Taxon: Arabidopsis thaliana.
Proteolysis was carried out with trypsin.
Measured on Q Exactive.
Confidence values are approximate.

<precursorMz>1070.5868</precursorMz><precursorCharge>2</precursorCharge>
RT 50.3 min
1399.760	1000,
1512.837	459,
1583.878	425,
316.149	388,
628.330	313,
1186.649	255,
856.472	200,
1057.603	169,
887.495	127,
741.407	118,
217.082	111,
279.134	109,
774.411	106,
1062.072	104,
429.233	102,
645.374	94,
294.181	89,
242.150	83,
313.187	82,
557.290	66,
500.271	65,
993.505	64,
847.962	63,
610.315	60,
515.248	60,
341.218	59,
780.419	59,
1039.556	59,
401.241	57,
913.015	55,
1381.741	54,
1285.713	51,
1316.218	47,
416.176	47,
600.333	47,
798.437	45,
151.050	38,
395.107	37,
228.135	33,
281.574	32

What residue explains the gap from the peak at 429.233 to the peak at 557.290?
A difference of 128.057 is observed; it matches glutamine (Q), residue mass 128.059.

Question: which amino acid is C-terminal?
K (lysine).

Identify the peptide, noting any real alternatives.
TDVIQALGGVEGILEHTLFK
Conf.: near certain
Alternatives: none

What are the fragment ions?
217.082	b2
228.135	LGG internal
242.150	IQ internal
294.181	y2
313.187	IQA internal
316.149	b3
341.218	VIQ internal
401.241	a4
429.233	b4
557.290	b5
600.333	a6
610.315	b6-H2O
628.330	b6
645.374	y5
741.407	b7
774.411	y6
780.419	b8-H2O
798.437	b8
847.962	y16-NH3++
856.472	y16++
887.495	y7
913.015	y17++
1057.603	y9
1062.072	precursor-NH3++
1186.649	y10
1285.713	y11
1381.741	y13-H2O
1399.760	y13
1512.837	y14
1583.878	y15